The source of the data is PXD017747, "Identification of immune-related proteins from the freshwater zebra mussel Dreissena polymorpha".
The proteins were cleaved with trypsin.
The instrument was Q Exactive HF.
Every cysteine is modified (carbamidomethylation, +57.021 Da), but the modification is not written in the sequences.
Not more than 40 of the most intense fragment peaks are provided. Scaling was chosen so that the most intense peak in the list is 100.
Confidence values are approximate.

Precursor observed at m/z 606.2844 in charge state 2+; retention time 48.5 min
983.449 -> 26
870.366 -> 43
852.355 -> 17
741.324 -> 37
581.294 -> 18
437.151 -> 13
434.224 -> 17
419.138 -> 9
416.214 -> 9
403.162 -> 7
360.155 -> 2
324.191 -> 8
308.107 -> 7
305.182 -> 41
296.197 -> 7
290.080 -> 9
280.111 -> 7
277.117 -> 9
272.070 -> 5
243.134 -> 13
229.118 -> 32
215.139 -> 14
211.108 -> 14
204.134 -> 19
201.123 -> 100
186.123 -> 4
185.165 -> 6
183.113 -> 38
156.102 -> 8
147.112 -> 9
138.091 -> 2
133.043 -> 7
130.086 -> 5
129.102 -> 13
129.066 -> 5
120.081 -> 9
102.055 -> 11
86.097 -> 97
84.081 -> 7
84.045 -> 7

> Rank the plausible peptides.
* EVIECFETGK [secure, 99%]

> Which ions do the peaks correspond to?
  84.045 imm E-H2O
  84.081 imm K-NH3
  86.097 imm L/I
  102.055 a1
  120.081 imm F
  129.102 y1-H2O
  130.086 y1-NH3
  133.043 imm C(cam)
  147.112 y1
  186.123 y2-H2O
  201.123 a2
  204.134 y2
  211.108 b2-H2O
  215.139 int IE-CO
  229.118 b2
  243.134 int IE
  272.070 int EC-H2O
  277.117 int FE
  280.111 int CF-CO
  290.080 int EC
  305.182 y3
  308.107 int CF
  324.191 b3-H2O
  403.162 int IEC
  416.214 y4-H2O
  419.138 int ECF-H2O
  434.224 y4
  437.151 int ECF
  581.294 y5
  741.324 y6
  852.355 y7-H2O
  870.366 y7
  983.449 y8